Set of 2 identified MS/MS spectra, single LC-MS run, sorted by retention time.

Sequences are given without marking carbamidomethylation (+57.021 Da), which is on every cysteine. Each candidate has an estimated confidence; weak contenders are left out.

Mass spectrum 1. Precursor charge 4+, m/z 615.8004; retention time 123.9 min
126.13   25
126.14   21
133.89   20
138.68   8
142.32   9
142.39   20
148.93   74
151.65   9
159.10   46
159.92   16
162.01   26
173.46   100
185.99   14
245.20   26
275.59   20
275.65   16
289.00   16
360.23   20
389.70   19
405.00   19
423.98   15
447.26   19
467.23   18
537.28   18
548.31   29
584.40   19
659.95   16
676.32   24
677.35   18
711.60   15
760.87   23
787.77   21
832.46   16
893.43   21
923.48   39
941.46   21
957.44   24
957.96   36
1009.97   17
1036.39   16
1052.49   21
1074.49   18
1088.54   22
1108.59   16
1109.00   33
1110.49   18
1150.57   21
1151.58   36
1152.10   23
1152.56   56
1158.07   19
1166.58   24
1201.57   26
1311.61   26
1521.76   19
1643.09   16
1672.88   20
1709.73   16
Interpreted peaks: 159.10 z1, 1150.57 z9, 760.87 z13^2, 957.44 z16^2, 1109.00 z19^2, 245.20 c2, 360.23 c3, 447.26 c4, 548.31 c5, 677.35 c6, 941.46 c8, 1311.61 c12
Potential peptides:
1) VKDSTEYTGPESYVAEMIRER, 90%
Chemical formula: C105H166N28O38S; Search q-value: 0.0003

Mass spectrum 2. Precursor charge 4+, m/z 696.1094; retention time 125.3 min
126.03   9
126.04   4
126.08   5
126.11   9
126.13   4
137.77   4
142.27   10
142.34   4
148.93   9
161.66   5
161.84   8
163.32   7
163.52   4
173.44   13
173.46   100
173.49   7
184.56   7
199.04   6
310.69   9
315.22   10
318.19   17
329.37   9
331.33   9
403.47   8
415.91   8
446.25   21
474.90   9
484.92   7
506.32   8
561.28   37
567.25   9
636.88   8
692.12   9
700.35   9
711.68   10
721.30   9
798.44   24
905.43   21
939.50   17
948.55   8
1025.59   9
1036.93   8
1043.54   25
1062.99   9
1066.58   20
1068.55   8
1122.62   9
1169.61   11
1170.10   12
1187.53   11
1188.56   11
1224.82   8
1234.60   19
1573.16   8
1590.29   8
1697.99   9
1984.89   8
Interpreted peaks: 315.22 z3, 798.44 z14^2, 939.50 z17^2, 318.19 c3, 446.25 c5, 561.28 c6, 721.30 c7, 905.43 c9, 1234.60 c23^2
Potential peptides:
1) RGSAGDCLANPAVPWSQGIDIERALK, 90%
Chemical formula: C119H193N37O38S; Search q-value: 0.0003

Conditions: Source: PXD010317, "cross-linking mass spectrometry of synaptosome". The sample under study is from Mus musculus. Conditions of this sample: run type: fraction series; strain: C57BL/6; material: cerebellum; extract: synaptosome fraction; treatment: DSSO cross-linking; fraction: SCX fraction 19. The digesting enzyme was trypsin. Fragmentation by ETD; spectra measured on LTQ Orbitrap Elite.